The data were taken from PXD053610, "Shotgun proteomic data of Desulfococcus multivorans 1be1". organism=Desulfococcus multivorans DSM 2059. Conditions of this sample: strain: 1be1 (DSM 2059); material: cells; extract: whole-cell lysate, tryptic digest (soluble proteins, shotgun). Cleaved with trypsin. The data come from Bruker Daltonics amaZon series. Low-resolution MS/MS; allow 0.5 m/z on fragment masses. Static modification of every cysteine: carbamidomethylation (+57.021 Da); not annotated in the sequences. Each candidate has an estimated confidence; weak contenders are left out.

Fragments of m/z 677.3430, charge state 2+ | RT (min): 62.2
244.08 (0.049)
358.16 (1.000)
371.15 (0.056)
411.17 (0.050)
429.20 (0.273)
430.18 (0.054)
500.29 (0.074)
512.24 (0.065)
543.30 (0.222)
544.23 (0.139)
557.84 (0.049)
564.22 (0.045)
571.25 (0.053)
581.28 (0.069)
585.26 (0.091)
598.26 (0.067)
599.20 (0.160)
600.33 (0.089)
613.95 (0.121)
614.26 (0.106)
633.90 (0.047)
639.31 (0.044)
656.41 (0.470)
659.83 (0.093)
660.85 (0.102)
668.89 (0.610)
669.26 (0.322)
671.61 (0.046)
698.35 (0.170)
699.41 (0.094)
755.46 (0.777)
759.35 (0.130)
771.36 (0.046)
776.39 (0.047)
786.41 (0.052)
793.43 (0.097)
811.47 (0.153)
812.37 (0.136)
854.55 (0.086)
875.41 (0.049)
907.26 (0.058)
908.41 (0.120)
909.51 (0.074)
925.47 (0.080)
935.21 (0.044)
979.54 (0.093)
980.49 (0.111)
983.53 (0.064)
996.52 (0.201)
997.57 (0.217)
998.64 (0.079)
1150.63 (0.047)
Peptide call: SPGEEVVLNAPGGK (confidence 0.99)
Elemental formula: C58H96N16O21; Precursor mass error: -16.3 ppm; Intensity explained: 67%; Backbone bonds with an ion: 10 of 13; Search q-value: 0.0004; Protein match: Transcription elongation factor GreA (greA, S7TX42); Neutral mass: 1352.671 Da; Order not fixed by the main ion series: G3-E4, P11-G12, G13-K14
Fragment matches: [(358.16, "y4"), (429.20, "y5"), (543.30, "y6"), (656.41, "y7"), (755.46, "y8"), (854.55, "y9"), (983.53, "y10"), (585.26, "y12^2+"), (633.90, "y13^2+"), (371.15, "b4"), (500.29, "b5"), (599.20, "b6"), (698.35, "b7"), (811.47, "b8"), (925.47, "b9"), (996.52, "b10"), (1150.63, "b12"), (244.08, "y3-NH3"), (411.17, "y5-H2O"), (639.31, "y7-NH3"), (581.28, "b6-H2O"), (793.43, "b8-H2O"), (908.41, "b9-NH3"), (979.54, "b10-NH3"), (571.25, "a6"), (669.26, "precursor-NH3^2+"), (430.18, "y5 isotope"), (699.41, "b7 isotope"), (909.51, "b9-NH3 isotope")]